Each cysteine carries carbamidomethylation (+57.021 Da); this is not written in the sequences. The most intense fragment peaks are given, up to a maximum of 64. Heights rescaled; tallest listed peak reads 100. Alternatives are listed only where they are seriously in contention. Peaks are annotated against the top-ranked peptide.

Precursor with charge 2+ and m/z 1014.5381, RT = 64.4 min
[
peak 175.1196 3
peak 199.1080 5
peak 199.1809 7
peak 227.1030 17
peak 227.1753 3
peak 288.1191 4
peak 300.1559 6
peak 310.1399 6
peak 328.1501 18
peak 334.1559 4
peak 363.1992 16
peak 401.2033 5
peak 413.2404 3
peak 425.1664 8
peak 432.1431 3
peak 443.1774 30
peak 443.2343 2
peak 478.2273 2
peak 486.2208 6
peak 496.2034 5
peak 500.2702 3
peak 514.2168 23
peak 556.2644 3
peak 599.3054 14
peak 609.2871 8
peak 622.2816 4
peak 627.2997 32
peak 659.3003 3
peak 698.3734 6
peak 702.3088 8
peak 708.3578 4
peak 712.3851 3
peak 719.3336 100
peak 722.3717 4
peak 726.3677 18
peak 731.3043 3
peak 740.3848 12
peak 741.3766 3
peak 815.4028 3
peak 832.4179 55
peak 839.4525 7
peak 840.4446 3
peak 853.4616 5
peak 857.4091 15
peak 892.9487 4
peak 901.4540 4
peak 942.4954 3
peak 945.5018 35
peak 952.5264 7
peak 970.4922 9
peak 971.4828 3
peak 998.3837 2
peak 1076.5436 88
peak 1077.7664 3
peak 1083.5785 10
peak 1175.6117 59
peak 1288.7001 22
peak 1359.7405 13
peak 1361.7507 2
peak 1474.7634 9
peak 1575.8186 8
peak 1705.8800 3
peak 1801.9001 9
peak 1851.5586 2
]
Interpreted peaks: 175.1196: y1 +R, 363.1992: y3 +ST, 478.2273: y4 +D, 622.2816: y6 +GS, 719.3336: y7 +P, 832.4179: y8 +L, 945.5018: y9 +I, 1076.5436: y10 +M, 1175.6117: y11 +V, 1288.7001: y12 +L, 1359.7405: y13 +A, 1474.7634: y14 +D, 1575.8186: y15 +T, 1801.9001: y17 +PE, 901.4540: y17^2, 227.1753: b2 +LL, 740.3848: b7, 853.4616: b8 +L, 1083.5785: b10 +VM, 702.3088: y7-NH3, 892.9487: y17-NH3^2, 722.3717: b7-H2O, 199.1809: a2, 712.3851: a7, 199.1080: internal PE-CO, 227.1030: internal PE, 288.1191: internal TDA, 300.1559: internal DAL, 310.1399: internal PET-H2O, 328.1501: internal PET, 401.2033: internal TDAL, 443.1774: internal PETD, 514.2168: internal PETDA, 627.2997: internal PETDAL
Proposed peptides:
1. LLPETDALVMILPGSDSTR (prob. 99%)
PTMs: none; Elemental formula: C88H150N22O30S; Calculated mass: 2027.0609 Da; Share of listed intensity explained: 80%; Cleavages seen: 14 of 18; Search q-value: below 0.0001; Protein: D-isomer specific 2-hydroxyacid dehydrogenase NAD-binding domain-containing protein (FUG_LOCUS477726, A0A4E9EI53); Position in protein: 239-257; Organism: Gibberella zeae; Residues whose order the peaks leave open: P3-E4, G14-S15, S17-T18

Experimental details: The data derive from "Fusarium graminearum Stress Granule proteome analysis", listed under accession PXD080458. Source organism: Fusarium graminearum. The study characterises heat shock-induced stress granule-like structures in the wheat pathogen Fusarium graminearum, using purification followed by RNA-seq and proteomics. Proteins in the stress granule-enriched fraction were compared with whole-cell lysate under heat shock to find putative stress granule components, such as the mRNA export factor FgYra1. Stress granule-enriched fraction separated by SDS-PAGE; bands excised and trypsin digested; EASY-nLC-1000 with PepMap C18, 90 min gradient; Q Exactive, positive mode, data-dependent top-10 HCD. Sample conditions: extract: stress granule-enriched fraction. Cleaved with trypsin. Spectrometer: Q Exactive.